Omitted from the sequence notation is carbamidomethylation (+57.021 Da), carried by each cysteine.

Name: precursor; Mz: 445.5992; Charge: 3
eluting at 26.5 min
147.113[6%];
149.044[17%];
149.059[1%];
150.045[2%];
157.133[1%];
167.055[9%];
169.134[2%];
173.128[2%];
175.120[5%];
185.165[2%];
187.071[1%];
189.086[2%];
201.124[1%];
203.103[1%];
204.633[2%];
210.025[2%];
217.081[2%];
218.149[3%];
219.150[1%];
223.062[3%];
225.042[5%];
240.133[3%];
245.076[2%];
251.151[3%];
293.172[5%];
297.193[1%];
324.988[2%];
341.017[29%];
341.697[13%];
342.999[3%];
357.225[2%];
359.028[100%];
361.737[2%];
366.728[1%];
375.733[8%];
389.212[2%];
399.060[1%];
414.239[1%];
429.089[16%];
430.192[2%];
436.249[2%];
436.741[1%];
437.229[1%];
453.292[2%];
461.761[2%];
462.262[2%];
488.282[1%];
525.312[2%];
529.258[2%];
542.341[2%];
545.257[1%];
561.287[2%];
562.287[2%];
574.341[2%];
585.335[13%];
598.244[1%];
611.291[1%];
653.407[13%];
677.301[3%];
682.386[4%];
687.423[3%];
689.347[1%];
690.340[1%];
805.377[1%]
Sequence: TVRPAKPPVVDR
How sure: 0.99
Mods: none | Calculated monoisotopic mass: 1333.7830 Da | Mass error: -5.4 ppm | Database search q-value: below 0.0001 | Precursor neutral mass: 1333.776 Da | Stretches of unproven order: T1-V2, P4-A5, V10-D11
Fragment annotation: a2 173.128 | y1 175.120 | b2 201.124 | y5^2+ 293.172 | internal PAK 297.193 | y6^2+ 341.697 | b3 357.225 | b7-H2O^2+ 366.728 | b7^2+ 375.733 | y3 389.212 | internal RPAK 453.292 | y4 488.282 | b5 525.312 | y5 585.335 | b6 653.407 | y6 682.386
Looks chimeric with: KGDEVDGADEVAK (3+), giving y1 147.113 | y2 218.149 | b4 430.192 | b5 529.258 | y5 561.287 | y7 689.347

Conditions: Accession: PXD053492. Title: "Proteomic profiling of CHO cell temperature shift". Source species: Cricetulus griseus. Sample conditions: strain: CHO-K1 (monoclonal antibody producing); material: cells; medium: SFM-II; treatment: 37 °C (no shift). The digesting enzyme was trypsin. The measurements used Orbitrap Eclipse as the mass spectrometer and HCD for fragmentation.